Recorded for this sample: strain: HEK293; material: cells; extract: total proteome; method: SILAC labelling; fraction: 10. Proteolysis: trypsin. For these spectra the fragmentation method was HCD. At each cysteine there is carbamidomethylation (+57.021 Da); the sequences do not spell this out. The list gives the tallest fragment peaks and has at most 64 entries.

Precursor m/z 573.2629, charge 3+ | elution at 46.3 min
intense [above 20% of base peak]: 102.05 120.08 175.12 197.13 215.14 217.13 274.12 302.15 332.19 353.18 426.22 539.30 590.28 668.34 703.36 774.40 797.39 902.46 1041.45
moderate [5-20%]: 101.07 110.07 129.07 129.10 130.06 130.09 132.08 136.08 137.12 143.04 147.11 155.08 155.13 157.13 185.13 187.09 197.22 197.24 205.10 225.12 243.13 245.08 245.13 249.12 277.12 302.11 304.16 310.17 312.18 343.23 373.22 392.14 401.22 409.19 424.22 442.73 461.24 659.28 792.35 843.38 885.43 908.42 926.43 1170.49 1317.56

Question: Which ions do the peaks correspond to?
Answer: 175.12 is y1, 312.18 is y2, 426.22 is y3, 539.30 is y4, 668.34 is y5, 797.39 is y6, 926.43 is y7, 1041.45 is y8, 1170.49 is y9, 1317.56 is y10, 659.28 is y10^2+, 245.13 is b2, 302.15 is b3, 401.22 is b4, 792.35 is b7, 409.19 is y3-NH3, 908.42 is y7-H2O, 217.13 is a2, 373.22 is a4, 205.10 is int FG, 215.14 is int EL-CO, 225.12 is int EL-H2O, 243.13 is int EL, 245.08 is int ED, 249.12 is int FE-CO, 277.12 is int FE, 304.16 is int FGV, 392.14 is int FED, 102.05 is imm E, 110.07 is imm H, 120.08 is imm F

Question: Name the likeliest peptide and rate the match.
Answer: PFGVFEDEEELNHR, near certain

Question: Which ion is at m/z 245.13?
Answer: Assignment for m/z 245.13: b2, i.e. the first 2 residues (PF), charge 1+.

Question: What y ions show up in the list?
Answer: y1, y2, y3, y4, y5, y6, y7, y8, y9 and y10.

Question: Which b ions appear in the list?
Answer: b2, b3, b4 and b7.